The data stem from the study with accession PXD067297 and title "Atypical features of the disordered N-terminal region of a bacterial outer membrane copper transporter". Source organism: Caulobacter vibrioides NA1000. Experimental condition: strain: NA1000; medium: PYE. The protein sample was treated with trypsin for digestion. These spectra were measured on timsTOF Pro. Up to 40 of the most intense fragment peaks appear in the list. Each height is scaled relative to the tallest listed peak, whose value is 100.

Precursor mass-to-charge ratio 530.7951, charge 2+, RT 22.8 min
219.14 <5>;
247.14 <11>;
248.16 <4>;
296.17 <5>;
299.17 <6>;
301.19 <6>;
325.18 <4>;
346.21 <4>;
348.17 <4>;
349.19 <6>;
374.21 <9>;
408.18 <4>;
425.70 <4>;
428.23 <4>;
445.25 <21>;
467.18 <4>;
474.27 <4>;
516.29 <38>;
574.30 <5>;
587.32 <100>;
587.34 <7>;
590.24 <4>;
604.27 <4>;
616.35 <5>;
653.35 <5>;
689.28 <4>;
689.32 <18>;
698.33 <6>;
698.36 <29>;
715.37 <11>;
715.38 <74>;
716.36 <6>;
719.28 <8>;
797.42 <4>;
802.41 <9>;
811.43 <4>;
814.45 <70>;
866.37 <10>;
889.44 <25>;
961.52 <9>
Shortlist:
* VFVQAAAGAAR (0.99)
PTMs: none
Molecular formula: C47H77N15O13
Precursor error: -6.5 ppm
Share of listed intensity explained: 70%
Bonds covered: 7 of 10
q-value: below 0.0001
Taxon: Caulobacter vibrioides
Termini: one end was not made by the enzyme
Residues whose order the peaks leave open: G8-R11
Assigned peaks:
b2+: 247.14
internal-VQA: 299.17
b3+: 346.21
y4+: 374.21
y5-NH3+: 428.23
y5+: 445.25
b4+: 474.27
y6+: 516.29
y7+: 587.32
b6+: 616.35
y8-NH3+: 698.36
y8+: 715.38
b9-H2O+: 797.42
y9+: 814.45
y10+: 961.52